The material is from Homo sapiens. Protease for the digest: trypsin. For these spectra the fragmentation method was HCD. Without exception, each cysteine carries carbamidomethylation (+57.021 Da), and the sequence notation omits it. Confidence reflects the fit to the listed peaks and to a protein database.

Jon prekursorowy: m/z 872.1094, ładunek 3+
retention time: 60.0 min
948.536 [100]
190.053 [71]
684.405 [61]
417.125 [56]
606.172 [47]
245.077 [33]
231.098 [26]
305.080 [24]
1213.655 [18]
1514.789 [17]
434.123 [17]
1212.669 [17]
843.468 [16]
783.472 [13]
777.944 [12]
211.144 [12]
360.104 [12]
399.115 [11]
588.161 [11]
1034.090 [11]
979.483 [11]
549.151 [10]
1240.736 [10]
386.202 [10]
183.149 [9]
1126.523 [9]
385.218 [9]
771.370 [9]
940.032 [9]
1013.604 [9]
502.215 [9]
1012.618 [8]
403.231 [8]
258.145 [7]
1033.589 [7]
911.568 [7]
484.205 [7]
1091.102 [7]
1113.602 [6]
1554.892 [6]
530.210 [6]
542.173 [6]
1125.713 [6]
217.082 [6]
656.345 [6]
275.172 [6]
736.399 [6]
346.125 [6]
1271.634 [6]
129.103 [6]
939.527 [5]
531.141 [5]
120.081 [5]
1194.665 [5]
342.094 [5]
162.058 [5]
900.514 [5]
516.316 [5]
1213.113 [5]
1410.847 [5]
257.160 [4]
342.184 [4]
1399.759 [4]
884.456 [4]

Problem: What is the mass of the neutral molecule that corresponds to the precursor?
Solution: (m/z − 1.00728) × 3 = 2613.306 Da.

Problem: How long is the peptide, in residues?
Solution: It contains 24 residues.

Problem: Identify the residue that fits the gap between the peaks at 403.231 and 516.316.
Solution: The gap is 113.085, which matches leucine or isoleucine (L/I), residue mass 113.084.

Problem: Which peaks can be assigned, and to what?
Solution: 275.172 [y2], 403.231 [y3], 516.316 [y4], 684.405 [y6], 783.472 [y7], 911.568 [y8], 1012.618 [y9], 1240.736 [y11], 1554.892 [y15], 777.944 [y15++], 843.468 [y16++], 948.536 [y18++], 1033.589 [y20++], 1091.102 [y21++], 190.053 [b1], 305.080 [b2], 434.123 [b3], 549.151 [b4], 606.172 [b5], 129.103 [y1-H2O], 257.160 [y2-H2O], 258.145 [y2-NH3], 385.218 [y3-H2O], 386.202 [y3-NH3], 939.527 [y18-H2O++], 531.141 [b4-H2O], 542.173 [b5-CH4SO], 588.161 [b5-H2O], 162.058 [a1], 183.149 [int. LP-CO], 211.144 [int. LP], 217.082 [int. DE-CO], 245.077 [int. DE], 342.094 [int. DED-H2O], 342.184 [int. PLM], 360.104 [int. DED], 417.125 [int. DEDG], 940.032 [y18-H2O++ 13C], 1034.090 [y20++ 13C]

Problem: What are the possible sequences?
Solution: (+42.01)-M(+15.99)DEDGLPLMGSGIDLTKVPAIQQK [0.99]

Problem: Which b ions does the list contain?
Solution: b1, b2, b3, b4 and b5.